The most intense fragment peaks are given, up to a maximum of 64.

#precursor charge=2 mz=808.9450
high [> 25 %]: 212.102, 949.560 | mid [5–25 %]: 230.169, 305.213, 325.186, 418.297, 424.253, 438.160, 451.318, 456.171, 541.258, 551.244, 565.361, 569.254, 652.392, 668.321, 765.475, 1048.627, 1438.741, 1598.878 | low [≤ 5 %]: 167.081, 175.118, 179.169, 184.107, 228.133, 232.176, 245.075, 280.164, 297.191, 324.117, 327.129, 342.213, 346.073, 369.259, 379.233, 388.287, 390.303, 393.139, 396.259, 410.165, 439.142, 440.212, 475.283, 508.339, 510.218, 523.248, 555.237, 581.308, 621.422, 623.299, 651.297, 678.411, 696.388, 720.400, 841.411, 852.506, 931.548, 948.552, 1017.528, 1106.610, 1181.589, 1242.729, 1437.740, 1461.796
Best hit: EDPNLVPSISNK[+304.2071]
Assignment confidence: 99%
Modified residues: a TMTpro tag on K12; Molecular formula: C64[13C]7H118N16[15N]2O24; Monoisotopic mass: 1615.8742 Da; Bonds covered: 9 of 11; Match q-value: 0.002; Stretches of unproven order: E1-D2, P3-N4
Annotated peaks:
  451.32 y1
  565.36 y2
  652.39 y3
  765.48 y4
  852.51 y5
  949.56 y6
  475.28 y6++
  1048.63 y7
  245.08 b2
  456.17 b4
  569.25 b5
  668.32 b6
  931.55 y6-H2O
  324.12 b3-H2O
  438.16 b4-H2O
  439.14 b4-NH3
  551.24 b5-H2O
  651.30 b6-NH3
  541.26 a5
  184.11 PN-CO internal
  212.10 PN internal
  228.13 NL internal
  325.19 PNL internal
  327.13 DPN internal
  424.25 PNLV internal
  440.21 DPNL internal
  305.21 whole tag

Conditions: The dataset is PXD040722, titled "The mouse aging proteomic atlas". Sample species: Mus musculus. Sample conditions: strain: C57BL/6J; genotype: wild type; mixed in run: ages 6, 15, 24 and 30 months. Protease used: trypsin. The instrument was Orbitrap Fusion Lumos.